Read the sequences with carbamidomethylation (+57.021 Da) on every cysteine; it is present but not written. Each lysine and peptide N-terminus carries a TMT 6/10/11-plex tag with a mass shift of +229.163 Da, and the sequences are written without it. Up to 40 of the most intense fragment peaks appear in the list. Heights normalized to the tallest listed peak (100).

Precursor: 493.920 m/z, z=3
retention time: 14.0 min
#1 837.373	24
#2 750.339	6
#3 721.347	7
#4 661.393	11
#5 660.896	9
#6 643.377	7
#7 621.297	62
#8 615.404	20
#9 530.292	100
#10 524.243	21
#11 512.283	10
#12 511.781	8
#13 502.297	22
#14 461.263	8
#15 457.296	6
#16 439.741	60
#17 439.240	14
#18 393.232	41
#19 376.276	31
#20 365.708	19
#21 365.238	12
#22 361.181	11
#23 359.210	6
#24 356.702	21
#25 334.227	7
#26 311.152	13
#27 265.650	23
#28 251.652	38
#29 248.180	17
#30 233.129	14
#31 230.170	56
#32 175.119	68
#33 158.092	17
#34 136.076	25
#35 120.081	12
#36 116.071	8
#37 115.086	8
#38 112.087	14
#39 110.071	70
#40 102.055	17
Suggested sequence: YHISEPYADR
Confidence: 99%
Modified residues: only the fixed ones
Formula: C64[13C]4H99N16[15N]O20
Matched intensity: 70%
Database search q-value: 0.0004
Protein match: Centrosomal protein 295 (CEP295, A0A8V0Y3L8)
Organism: Gallus gallus
Order taken from the database: A8-D9
Fragment annotation: 175.119 -> y1, 361.181 -> y3, 524.243 -> y4, 621.297 -> y5, 311.152 -> y5²⁺, 750.339 -> y6, 837.373 -> y7, 393.232 -> b1, 530.292 -> b2, 265.650 -> b2²⁺, 643.377 -> b3, 365.708 -> b4²⁺, 158.092 -> y1-NH3, 512.283 -> b2-H2O, 356.702 -> b4-H2O²⁺, 365.238 -> a1, 502.297 -> a2, 102.055 -> E immonium, 110.071 -> H immonium, 112.087 -> R-NH3 immonium, 136.076 -> Y immonium, 230.170 -> cleaved tag

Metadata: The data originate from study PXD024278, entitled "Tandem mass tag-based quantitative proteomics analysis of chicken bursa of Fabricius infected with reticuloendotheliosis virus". Material from Gallus gallus was analysed. Conditions of this sample: strain: specific-pathogen-free chicken; material: bursa of Fabricius; fraction: 5. The digest was prepared with trypsin. The fragmentation method was HCD, and the measurements were made on Q Exactive Plus.